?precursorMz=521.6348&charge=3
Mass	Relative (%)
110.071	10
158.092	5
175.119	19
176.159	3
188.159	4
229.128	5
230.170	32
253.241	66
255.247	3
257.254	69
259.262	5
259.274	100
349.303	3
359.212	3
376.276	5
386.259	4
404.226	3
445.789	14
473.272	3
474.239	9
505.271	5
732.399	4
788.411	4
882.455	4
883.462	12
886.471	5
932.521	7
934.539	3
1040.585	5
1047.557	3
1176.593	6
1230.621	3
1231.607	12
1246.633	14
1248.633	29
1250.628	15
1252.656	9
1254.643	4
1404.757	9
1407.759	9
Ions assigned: 230.170 [whole tag] | 175.119 [y1+] | 474.239 [b2+] | 505.271 [y5+] | 158.092 [y1-NH3+] | 229.128 [y2-NH3+] | 732.399 [y7+] | 359.212 [b1+] | 473.272 [b4++] | 404.226 [y4+]
Best hit: [TMT6plex]-EDK[TMT6plex]NLTGTAR (highly likely)
Precursor mass error: -0.3 ppm; Matched intensity: 17%; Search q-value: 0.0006; Residues whose order the peaks leave open: G7-A9

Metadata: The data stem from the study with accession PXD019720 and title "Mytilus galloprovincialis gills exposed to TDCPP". Organism of origin: Mytilus galloprovincialis. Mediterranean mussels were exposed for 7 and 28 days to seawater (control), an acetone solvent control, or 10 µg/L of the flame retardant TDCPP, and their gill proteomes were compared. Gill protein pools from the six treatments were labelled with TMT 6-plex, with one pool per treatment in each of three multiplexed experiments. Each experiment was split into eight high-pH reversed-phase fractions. Proteins were digested with trypsin. Instrument of acquisition: LTQ Orbitrap Elite.